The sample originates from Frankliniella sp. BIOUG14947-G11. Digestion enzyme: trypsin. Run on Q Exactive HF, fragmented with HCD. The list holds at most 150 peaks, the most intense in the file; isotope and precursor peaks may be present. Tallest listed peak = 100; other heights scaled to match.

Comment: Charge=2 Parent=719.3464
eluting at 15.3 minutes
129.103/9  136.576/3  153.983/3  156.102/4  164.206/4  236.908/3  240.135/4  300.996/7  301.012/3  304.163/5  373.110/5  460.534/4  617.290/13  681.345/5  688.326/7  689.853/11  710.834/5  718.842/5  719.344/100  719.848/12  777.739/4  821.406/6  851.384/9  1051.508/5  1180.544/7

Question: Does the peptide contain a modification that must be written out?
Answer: Yes. The peptide carries the following: lactylation on K4.

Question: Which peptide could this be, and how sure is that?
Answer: KEEK(lac)YAPSEER, probability 90%

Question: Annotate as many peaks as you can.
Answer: 304.163 y2; 617.290 y5; 688.326 y6; 851.384 y7; 1051.508 y8; 1180.544 y9; 821.406 b6; 240.135 b2-H2O; 710.834 prec-NH3++; 719.344 prec++; 719.848 prec++ isotope